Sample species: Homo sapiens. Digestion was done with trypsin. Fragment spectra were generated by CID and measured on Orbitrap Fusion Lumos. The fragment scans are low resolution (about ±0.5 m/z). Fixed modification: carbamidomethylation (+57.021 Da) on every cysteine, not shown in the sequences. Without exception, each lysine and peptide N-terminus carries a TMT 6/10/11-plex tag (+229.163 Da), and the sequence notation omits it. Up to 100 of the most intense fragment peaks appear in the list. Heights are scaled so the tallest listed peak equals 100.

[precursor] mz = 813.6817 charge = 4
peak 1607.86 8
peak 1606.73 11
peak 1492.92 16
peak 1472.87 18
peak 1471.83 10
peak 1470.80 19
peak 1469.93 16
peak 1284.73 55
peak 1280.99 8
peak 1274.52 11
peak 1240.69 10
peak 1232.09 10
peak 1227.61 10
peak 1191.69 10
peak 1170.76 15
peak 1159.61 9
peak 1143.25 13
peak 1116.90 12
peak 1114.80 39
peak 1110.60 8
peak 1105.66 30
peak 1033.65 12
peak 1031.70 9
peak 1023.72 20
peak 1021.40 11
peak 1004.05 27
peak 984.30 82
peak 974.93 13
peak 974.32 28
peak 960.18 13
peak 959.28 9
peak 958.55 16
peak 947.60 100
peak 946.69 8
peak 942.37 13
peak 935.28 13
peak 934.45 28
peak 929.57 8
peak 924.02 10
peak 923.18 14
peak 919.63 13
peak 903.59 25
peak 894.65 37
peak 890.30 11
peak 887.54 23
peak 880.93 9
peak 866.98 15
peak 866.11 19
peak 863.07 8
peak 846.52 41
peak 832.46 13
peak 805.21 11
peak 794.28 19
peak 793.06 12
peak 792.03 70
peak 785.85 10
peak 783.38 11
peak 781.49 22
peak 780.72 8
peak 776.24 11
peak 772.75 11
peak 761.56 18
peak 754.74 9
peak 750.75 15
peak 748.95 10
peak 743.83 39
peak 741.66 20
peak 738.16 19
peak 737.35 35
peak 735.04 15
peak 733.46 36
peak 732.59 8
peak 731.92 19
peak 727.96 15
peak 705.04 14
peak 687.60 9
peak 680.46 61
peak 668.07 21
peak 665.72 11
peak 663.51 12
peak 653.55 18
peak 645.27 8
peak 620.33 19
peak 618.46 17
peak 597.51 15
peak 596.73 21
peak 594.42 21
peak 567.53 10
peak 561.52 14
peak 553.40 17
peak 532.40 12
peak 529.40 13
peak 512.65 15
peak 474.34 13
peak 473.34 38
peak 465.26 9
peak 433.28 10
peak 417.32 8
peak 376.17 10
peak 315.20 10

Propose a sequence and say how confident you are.
NHIPVFSPALTDGSLGDMIFFHSYK
Certainty: very high, 99%

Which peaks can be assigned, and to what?
y8-NH3 (1284.73), y18++ (1114.80), y18+++ (743.83), y10++ (737.35), y15++ (974.32), b3 (594.42), y13++ (866.11), b10++ (653.55), b12++ (761.56), y7 (1170.76), b8++ (561.52), b6-H2O (919.63), y6++ (529.40), b15++ (890.30), y1 (376.17), b13-H2O++ (780.72)